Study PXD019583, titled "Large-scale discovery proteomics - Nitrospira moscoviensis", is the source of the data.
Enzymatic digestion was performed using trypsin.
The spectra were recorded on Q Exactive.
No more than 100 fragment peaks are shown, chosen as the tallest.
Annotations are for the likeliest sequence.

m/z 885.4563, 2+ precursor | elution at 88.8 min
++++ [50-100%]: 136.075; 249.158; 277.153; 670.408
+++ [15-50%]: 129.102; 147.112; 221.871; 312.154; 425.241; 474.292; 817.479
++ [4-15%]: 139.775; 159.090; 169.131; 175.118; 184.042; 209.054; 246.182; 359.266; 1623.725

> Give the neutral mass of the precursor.
With 1.00728 as the proton mass, (m/z − 1.00728) × 2 = 1768.898 Da.

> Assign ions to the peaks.
249.158 = a2+, 136.075 = immonium Y, 670.408 = y6+, 277.153 = b2+, 312.154 = PVD internal, 817.479 = y7+, 147.112 = y1+, 425.241 = PVDI internal, 474.292 = y4+, 129.102 = y1-H2O+, 359.266 = y3+, 246.182 = y2+

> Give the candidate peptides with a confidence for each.
YLFGTNEQFPVDIVK
Confidence: very strong

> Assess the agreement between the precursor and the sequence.
theoretical_mz=885.4591; error=-3.1 ppm.

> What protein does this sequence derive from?
Putative Nitrite oxidoreductase, cytochrome c containing membrane subunit (NITMOv2_3640, A0A0K2GHE3), residues 441 to 455.

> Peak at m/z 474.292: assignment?
The ion observed at m/z 474.292 is y4+. It represents the last 4 residues (DIVK), charge 1+.

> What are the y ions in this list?
y1, y2, y3, y4, y6 and y7.